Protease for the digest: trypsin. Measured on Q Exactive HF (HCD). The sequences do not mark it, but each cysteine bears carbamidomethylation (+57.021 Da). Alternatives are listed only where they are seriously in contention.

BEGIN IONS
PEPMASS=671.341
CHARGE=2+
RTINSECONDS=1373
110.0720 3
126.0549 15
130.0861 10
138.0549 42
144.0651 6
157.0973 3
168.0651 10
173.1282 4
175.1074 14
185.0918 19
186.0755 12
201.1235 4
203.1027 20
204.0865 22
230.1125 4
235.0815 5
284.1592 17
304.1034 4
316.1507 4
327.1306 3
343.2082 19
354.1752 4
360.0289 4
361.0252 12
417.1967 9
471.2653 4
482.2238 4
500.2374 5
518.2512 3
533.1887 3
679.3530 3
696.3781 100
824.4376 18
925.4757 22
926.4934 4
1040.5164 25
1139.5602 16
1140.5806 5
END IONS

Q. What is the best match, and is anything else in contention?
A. TTVDTQPQQPAR
Match probability: 0.99
Lower-ranked matches: none

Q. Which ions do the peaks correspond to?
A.
int. TV-CO: 173.1282
a2: 175.1074
b2-H2O: 185.0918
int. TV: 201.1235
b2: 203.1027
int. TQ: 230.1125
b3-H2O: 284.1592
int. TVD: 316.1507
y3: 343.2082
int. QPQ: 354.1752
b4: 417.1967
y4: 471.2653
b5-H2O: 500.2374
b5: 518.2512
y6-NH3: 679.3530
y6: 696.3781
y7: 824.4376
y8: 925.4757
y9: 1040.5164

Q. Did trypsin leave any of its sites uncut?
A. Zero.

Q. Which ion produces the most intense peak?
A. The annotation at m/z 696.3781 is y6, which stands for the last 6 residues (PQQPAR), charge 1+.

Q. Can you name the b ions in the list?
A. b2, b4 and b5.